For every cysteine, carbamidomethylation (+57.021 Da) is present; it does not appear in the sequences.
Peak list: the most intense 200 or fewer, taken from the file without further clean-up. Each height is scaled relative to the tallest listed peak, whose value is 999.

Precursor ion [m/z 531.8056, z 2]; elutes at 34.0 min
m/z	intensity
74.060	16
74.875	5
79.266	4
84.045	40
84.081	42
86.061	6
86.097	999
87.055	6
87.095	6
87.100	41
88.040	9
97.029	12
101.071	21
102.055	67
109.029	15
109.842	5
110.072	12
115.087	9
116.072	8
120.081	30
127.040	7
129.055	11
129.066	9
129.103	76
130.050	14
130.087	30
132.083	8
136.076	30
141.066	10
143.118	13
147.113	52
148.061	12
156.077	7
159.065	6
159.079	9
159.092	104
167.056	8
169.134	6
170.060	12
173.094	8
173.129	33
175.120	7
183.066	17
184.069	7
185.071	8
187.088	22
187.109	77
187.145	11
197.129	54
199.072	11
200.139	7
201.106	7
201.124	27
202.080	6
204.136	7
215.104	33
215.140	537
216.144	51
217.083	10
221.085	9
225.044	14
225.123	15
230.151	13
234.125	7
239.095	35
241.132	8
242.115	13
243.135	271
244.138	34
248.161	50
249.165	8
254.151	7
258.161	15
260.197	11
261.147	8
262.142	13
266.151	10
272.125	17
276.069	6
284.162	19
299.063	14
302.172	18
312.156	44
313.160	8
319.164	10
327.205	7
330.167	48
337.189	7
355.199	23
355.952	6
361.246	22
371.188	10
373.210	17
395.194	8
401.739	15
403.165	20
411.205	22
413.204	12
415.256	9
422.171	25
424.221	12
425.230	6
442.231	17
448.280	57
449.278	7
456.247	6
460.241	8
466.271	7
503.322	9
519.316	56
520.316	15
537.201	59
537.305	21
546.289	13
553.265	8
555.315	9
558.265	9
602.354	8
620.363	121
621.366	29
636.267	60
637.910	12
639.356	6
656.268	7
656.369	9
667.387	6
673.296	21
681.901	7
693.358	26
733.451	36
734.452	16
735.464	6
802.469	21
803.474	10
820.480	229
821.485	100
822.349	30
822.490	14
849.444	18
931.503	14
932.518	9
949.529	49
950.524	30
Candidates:
- IESLTASLTK | 0.99
Mods: none
Molecular formula: C46H83N11O17
Theoretical neutral mass: 1061.5968 Da
Precursor error: -0.2 ppm
Matched intensity: 71%
Backbone bonds with an ion: 9 of 9
Protein: Flagellar hook-associated protein 2 (fliD, Q884Y5)
Position in protein: 450-459
Neutral mass: 1061.597 Da
Order not shown by the fragments: none
Fragment ions:
| m/z | ion |
|---|---|
| 74.060 | Imm-T |
| 84.045 | Imm-E-H2O |
| 84.081 | Imm-K-NH3 |
| 86.097 | Imm-L/I |
| 87.100 | Imm-L/I isotope |
| 102.055 | Imm-E |
| 129.103 | y1-H2O |
| 130.087 | y1-NH3 |
| 141.066 | internal-AS-H2O |
| 147.113 | y1 |
| 159.079 | internal-AS |
| 173.094 | internal-TA |
| 173.129 | internal-SL-CO |
| 199.072 | internal-ES-H2O |
| 201.124 | internal-SL |
| 215.140 | a2 |
| 216.144 | a2 isotope |
| 217.083 | internal-ES |
| 225.123 | b2-H2O |
| 230.151 | y2-H2O |
| 243.135 | b2 |
| 244.138 | b2 isotope |
| 248.161 | y2 |
| 249.165 | y2 isotope |
| 302.172 | a3 |
| 312.156 | b3-H2O |
| 313.160 | b3-H2O isotope |
| 330.167 | b3 |
| 361.246 | y3 |
| 373.210 | internal-SLTA |
| 401.739 | y8-H2O 2+ |
| 448.280 | y4 |
| 449.278 | y4 isotope |
| 519.316 | y5 |
| 520.316 | y5 isotope |
| 602.354 | y6-H2O |
| 620.363 | y6 |
| 621.366 | y6 isotope |
| 733.451 | y7 |
| 734.452 | y7 isotope |
| 802.469 | y8-H2O |
| 803.474 | y8-H2O isotope |
| 820.480 | y8 |
| 821.485 | y8 isotope |
| 822.490 | y8 2nd isotope |
| 931.503 | y9-H2O |
| 949.529 | y9 |
| 950.524 | y9 isotope |
Probable second peptide in the scan: DVGVFVQDGK (2+), giving y2 204.136, b2 215.104, b3 272.125, y3 319.164, y5 546.289, y6 693.358, y8 849.444

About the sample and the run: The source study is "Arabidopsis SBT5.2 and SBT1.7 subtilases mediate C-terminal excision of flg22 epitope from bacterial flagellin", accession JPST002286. The protease here was trypsin. Instrument: Q Exactive, HCD.